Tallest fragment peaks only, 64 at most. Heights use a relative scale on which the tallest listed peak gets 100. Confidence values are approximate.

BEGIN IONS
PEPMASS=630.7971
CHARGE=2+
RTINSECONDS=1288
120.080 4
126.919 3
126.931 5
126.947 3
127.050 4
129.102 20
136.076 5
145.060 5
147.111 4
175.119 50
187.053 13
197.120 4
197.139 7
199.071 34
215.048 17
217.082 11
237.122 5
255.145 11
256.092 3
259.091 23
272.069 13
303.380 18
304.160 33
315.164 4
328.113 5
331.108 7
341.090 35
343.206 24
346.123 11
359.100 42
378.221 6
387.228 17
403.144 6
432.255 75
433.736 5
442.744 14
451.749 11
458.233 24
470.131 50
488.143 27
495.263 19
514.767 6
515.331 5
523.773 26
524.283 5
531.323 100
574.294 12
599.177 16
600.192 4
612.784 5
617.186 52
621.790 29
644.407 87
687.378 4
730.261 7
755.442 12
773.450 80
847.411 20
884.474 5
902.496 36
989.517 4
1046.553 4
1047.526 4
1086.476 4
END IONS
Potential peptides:
- C[Pyro-carbamidomethyl]AGSEEIVKER	favoured
Fragment matches:
- 127.050: internal GS-H2O
- 145.060: internal GS
- 175.119: y1
- 187.053: a2
- 199.071: internal SE-H2O
- 215.048: b2
- 217.082: internal SE
- 259.091: internal EE
- 272.069: b3
- 304.160: y2
- 328.113: internal SEE-H2O
- 331.108: a4
- 341.090: b4-H2O
- 346.123: internal SEE
- 359.100: b4
- 378.221: y6-H2O 2+
- 387.228: y6 2+
- 403.144: internal GSEE
- 432.255: y3
- 442.744: y7-H2O 2+
- 451.749: y7 2+
- 470.131: b5-H2O
- 488.143: b5
- 495.263: y8 2+
- 514.767: y9-H2O 2+
- 523.773: y9 2+
- 531.323: y4
- 599.177: b6-H2O
- 617.186: b6
- 621.790: prec-H2O 2+
- 644.407: y5
- 730.261: b7
- 755.442: y6-H2O
- 773.450: y6
- 884.474: y7-H2O
- 902.496: y7
- 989.517: y8
- 1046.553: y9
- 1086.476: b10

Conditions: The digesting enzyme was trypsin. How were the ions fragmented? By HCD.